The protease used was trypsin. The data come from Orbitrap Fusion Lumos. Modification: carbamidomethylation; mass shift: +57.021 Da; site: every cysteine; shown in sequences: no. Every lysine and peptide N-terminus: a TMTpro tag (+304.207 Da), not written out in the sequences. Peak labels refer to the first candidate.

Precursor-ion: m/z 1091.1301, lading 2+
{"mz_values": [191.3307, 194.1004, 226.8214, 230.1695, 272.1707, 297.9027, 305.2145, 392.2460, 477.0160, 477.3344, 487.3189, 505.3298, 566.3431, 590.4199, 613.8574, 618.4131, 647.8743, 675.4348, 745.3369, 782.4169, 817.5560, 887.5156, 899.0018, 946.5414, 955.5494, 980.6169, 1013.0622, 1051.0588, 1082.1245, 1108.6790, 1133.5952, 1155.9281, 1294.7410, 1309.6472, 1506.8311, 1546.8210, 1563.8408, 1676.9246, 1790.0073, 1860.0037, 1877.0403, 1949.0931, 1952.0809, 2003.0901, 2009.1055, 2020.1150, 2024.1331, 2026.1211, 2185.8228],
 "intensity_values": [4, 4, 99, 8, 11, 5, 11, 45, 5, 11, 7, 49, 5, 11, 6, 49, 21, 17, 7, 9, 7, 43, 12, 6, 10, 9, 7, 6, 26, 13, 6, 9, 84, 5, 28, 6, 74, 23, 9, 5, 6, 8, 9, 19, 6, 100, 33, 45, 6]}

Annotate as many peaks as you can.
272.17 [y2+]; 817.56 [y4+]; 980.62 [y5+]; 1108.68 [y6+]; 1294.74 [y8+]; 647.87 [y8++]; 1506.83 [y10+]; 1563.84 [y11+]; 782.42 [y11++]; 1676.92 [y12+]; 1790.01 [y13+]; 392.25 [b1+]; 505.33 [b2+]; 618.41 [b3+]; 675.43 [b4+]; 887.52 [b6+]; 899.00 [b11++]; 955.55 [b12++]; 1546.82 [y11-NH3+]; 487.32 [b2-H2O+]; 946.54 [b12-H2O++]; 477.33 [a2+]; 590.42 [a3+]; 1082.12 [precursor-H2O++]; 305.21 [whole tag]

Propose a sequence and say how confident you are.
SLIGPDGEQYKLPR, high

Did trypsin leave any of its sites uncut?
1 found, after K11.